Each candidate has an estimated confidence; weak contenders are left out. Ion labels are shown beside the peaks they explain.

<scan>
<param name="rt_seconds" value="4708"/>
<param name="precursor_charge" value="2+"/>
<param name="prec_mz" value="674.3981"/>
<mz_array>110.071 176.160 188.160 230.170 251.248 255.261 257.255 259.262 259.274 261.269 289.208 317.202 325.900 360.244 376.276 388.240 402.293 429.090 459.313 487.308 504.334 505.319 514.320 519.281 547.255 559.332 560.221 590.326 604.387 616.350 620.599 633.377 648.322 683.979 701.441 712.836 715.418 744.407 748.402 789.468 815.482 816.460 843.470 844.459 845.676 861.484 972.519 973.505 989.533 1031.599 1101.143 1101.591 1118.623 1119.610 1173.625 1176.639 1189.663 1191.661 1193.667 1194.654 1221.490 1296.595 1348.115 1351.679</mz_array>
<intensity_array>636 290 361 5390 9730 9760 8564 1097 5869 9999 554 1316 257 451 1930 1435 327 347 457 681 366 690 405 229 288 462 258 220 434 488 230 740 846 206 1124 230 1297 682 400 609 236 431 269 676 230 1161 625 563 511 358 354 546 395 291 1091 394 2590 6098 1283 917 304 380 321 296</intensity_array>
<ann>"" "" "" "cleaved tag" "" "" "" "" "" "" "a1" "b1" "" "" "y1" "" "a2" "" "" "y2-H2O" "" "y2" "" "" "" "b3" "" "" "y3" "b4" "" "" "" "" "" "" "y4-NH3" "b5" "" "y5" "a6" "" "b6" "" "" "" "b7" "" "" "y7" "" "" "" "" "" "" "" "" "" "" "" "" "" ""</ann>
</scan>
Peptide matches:
- [TMT6plex]-SLEGQVEK[TMT6plex] (90%)
Calculated monoisotopic mass: 1346.7811 Da; Precursor error: +0.4 ppm; Bonds covered: 6 of 7; Species: Mytilus galloprovincialis; Order not fixed by the main ion series: L2-E3

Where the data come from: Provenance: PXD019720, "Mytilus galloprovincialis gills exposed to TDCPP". This sample is of Mytilus galloprovincialis origin. Conditions of this sample: run type: fraction series; material: gills; mixed conditions: control, solvent control (acetone) and TDCPP 10 µg/L at 7 and 28 days; extract: high pH reversed-phase peptide fraction; fraction: fraction 3. The peptides result from digestion with trypsin. These spectra were measured on LTQ Orbitrap Elite.